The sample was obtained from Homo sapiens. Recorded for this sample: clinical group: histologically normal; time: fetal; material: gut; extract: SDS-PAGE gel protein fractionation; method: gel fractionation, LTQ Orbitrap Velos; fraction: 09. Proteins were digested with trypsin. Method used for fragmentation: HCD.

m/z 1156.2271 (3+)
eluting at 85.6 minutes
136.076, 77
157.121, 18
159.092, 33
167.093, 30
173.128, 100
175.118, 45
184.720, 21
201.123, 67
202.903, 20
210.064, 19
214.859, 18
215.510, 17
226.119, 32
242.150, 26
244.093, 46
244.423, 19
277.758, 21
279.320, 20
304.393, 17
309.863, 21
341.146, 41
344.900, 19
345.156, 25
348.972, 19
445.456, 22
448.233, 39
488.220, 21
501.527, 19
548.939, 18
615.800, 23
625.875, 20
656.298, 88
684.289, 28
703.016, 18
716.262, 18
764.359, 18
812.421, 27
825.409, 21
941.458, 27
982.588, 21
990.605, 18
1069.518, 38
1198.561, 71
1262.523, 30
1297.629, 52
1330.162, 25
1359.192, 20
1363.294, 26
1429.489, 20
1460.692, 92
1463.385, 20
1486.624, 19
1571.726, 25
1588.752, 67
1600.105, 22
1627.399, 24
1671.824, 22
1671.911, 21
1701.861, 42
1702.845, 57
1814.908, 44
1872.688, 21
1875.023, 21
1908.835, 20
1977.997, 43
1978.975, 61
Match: TVENNPQDFTGWVYLLQYVEQENHLMAAR isolated at M+1
Match probability: 0.90
Mods: none; Molecular formula: C155H229N41O48S; Theoretical neutral mass: 3464.6459 Da; Bonds covered: 12 of 28; Protein: Pre-mRNA-processing factor 39 (PRPF39, Q86UA1); Location: 87-115; Organism: Homo sapiens
Ions assigned: 175.12 -> y_1 +R | 448.23 -> y_4 +MAA | 812.42 -> y_7 +NHL | 941.46 -> y_8 +E | 1069.52 -> y_9 +Q | 1198.56 -> y_10 +E | 1297.63 -> y_11 +V | 1460.69 -> y_12 +Y | 1588.75 -> y_13 +Q | 1814.91 -> y_15 +LL | 1978.00 -> y_16 +Y | 201.12 -> b_2 +TV | 1571.73 -> y_13-NH3 | 173.13 -> a_2 | 226.12 -> int PQ | 242.15 -> int LQ | 244.09 -> int EN | 341.15 -> int PQD | 345.16 -> int TGW | 136.08 -> Y immonium | 159.09 -> W immonium